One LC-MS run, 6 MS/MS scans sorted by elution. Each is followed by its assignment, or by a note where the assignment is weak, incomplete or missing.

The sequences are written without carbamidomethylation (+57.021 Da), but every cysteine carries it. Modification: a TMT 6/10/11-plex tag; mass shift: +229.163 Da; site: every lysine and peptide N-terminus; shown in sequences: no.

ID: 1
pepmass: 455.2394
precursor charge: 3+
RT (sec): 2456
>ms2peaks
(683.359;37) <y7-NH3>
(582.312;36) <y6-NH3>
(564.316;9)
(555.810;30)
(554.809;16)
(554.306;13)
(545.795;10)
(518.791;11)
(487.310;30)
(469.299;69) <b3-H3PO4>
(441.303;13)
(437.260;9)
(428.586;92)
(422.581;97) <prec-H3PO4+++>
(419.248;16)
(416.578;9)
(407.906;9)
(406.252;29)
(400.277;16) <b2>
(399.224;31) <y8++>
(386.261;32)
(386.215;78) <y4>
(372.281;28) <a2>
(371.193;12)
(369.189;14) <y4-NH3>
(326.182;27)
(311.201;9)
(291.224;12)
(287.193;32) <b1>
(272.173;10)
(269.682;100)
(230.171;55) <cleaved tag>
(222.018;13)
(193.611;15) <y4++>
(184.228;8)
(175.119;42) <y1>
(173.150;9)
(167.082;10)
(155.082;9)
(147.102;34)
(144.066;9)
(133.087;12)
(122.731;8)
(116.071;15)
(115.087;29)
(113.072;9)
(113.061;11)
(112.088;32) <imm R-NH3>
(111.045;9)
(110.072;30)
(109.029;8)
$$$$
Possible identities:
* GLS[Phospho]PTGRPGGR - 95%
PTMs: phosphorylation on S3 | Molecular formula: C51[13C]4H96N18[15N]O19P | Calculated monoisotopic mass: 1362.6972 Da | Precursor error: -0.6 ppm | Cleavages seen: 5 of 10 | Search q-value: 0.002 | Order taken from the database: P4-R7, P8-G10

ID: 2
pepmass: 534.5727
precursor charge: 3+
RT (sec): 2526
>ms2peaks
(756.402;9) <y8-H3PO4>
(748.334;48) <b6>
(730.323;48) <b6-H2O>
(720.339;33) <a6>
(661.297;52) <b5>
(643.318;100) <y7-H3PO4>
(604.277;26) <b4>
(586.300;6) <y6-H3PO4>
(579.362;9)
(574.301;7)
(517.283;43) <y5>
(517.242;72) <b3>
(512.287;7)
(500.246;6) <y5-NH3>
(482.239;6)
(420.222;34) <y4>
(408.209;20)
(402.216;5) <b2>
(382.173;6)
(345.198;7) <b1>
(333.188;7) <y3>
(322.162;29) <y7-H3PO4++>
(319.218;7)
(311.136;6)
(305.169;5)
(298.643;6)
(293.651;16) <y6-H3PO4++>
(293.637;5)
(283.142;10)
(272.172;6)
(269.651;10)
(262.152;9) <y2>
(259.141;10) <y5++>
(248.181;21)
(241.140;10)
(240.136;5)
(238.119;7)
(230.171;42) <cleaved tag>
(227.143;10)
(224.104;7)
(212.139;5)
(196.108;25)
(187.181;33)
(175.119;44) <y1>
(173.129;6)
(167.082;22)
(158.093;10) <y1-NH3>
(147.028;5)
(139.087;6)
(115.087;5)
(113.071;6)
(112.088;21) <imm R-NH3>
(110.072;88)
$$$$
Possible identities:
* DGDSGSLGS[Phospho]PSASR - 99%
PTMs: phosphorylation on S9 | Molecular formula: C57[13C]4H102N18[15N]O29P | Calculated monoisotopic mass: 1600.6933 Da | Precursor error: +1.9 ppm | Cleavages seen: 11 of 13 | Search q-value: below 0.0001 | Order taken from the database: L7-S9

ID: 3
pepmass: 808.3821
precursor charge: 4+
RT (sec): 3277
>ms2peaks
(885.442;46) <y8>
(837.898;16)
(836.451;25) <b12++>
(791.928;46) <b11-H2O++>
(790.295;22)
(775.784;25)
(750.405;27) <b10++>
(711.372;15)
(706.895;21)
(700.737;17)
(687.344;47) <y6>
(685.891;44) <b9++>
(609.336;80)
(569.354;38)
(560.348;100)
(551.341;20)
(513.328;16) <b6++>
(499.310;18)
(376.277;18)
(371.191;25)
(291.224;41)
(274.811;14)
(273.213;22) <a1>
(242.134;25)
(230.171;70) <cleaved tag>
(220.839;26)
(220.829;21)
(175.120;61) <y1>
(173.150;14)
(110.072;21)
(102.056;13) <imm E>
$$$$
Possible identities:
* AKPAAQSEEETATS[Phospho]PAAS[Phospho]PTPQSAER - 60%
* AKPAAQSEEETAT[Phospho]SPAAS[Phospho]PTPQSAER - 10%
* AKPAAQSEEET[Phospho]ATSPAAS[Phospho]PTPQSAER - 5%
Too few site-determining ions to place the modification firmly.

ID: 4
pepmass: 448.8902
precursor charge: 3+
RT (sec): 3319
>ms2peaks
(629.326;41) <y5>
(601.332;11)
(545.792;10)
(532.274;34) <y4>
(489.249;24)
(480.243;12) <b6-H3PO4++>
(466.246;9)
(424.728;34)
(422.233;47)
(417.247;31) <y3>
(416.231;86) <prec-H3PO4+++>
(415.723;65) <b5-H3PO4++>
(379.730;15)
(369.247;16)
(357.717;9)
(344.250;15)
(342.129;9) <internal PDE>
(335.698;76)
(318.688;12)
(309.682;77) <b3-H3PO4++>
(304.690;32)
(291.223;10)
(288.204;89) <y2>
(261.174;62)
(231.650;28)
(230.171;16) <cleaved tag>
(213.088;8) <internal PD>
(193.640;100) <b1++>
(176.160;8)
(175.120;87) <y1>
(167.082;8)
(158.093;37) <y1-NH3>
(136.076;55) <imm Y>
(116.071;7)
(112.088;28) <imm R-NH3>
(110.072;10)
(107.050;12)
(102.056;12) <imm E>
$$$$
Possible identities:
* RYS[Phospho]PDELR - 99%
PTMs: phosphorylation on S3 | Molecular formula: C52[13C]4H91N15[15N]O20P | Calculated monoisotopic mass: 1343.6438 Da | Precursor error: +3.7 ppm | Cleavages seen: 6 of 7 | Order taken from the database: Y2-S3

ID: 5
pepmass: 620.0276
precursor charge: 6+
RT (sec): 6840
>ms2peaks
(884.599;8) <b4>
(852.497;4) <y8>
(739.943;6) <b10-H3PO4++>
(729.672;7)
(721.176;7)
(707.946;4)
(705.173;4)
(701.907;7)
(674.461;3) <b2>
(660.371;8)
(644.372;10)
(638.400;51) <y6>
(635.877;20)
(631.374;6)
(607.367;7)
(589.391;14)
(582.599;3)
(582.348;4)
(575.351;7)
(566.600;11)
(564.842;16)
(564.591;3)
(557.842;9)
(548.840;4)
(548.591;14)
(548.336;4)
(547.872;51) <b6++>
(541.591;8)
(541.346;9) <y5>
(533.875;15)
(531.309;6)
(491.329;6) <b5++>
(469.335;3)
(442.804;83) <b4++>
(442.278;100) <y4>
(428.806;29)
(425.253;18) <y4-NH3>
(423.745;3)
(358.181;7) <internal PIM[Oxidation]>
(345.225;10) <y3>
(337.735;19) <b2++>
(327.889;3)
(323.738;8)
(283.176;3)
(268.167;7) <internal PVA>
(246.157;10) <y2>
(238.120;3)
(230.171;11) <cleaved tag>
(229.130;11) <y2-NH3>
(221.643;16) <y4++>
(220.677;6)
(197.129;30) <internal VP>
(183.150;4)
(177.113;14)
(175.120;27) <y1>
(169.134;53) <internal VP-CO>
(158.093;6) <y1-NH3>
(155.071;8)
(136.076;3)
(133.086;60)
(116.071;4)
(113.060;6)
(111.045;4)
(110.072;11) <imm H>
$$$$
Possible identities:
* SKPIPIM[Oxidation]PAS[Phospho]PQKGHAVNLLDVPVPVAR - 90%
PTMs: oxidation on M7 and phosphorylation on S10 | Molecular formula: C157[13C]12H284N40[15N]3O45PS | Calculated monoisotopic mass: 3714.1028 Da | Precursor error: +5.1 ppm | Cleavages seen: 11 of 27 | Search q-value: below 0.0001 | Order taken from the database: S1-K2, P3-I4, M7-L20, D21-V22

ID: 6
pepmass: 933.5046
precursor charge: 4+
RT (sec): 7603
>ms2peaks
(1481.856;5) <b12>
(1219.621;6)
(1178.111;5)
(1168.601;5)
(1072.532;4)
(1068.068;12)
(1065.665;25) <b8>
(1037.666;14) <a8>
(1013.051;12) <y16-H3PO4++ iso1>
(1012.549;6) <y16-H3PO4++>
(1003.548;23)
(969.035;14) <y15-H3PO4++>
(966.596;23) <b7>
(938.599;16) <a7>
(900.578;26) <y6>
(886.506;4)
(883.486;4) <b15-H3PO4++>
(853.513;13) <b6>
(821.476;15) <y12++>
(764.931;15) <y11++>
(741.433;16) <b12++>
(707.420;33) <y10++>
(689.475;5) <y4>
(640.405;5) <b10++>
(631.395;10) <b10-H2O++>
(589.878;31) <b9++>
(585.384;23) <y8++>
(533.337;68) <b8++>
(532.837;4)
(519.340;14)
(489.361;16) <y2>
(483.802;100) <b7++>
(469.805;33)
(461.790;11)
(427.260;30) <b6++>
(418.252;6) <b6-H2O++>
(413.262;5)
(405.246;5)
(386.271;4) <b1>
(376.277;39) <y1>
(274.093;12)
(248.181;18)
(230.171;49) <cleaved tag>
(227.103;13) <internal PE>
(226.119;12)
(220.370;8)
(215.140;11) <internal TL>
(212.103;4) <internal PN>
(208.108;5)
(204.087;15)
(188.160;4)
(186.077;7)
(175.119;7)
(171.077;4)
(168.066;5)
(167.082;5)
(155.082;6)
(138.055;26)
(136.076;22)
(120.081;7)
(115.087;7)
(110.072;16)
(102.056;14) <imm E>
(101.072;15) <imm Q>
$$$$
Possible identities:
* RPTPATLVLTSDQSS[Phospho]PEIDEDRIPNSLLK - 90%
* RPTPATLVLTSDQS[Phospho]SPEIDEDRIPNSLLK - 10%
Too few site-determining ions to place the modification firmly.
PTMs: phosphorylation on S15 | Molecular formula: C153[13C]8H271N40[15N]2O56P | Calculated monoisotopic mass: 3729.9596 Da | Precursor error: +8.0 ppm | Cleavages seen: 15 of 28 | Order taken from the database: P2-T6, S11-D12, Q13-E17, E20-D21, R22-I23, P24-N25, S26-L27

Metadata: The biological source of the sample is Mus musculus. Sample details: method: TMT labelled, phosphopeptide enrichment, LC-MS/MS. Proteins were subjected to digestion with trypsin. Tandem mass spectra were obtained by HCD.